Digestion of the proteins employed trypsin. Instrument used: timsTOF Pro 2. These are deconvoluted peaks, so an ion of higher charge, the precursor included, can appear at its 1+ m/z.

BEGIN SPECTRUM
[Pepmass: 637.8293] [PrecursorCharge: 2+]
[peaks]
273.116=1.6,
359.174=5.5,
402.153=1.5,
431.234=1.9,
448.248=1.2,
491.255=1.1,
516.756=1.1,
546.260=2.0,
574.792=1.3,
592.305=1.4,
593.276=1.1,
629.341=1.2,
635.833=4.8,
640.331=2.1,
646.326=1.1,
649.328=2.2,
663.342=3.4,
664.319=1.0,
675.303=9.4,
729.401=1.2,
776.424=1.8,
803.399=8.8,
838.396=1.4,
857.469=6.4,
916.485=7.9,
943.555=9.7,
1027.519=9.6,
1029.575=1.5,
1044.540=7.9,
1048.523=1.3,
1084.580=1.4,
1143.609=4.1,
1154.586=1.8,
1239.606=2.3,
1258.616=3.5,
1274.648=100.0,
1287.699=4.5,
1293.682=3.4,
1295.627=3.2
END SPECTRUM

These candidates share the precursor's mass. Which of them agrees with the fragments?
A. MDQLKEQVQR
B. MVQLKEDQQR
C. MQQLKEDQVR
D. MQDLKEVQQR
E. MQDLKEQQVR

Option B.

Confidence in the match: firm
Labelled peaks:
mz,ion
359.174,b3
431.234,y3
546.260,y4
675.303,y5
729.401,b6
803.399,y6
916.485,y7
1027.519,y8-17
1044.540,y8
1143.609,y9
1274.648,prec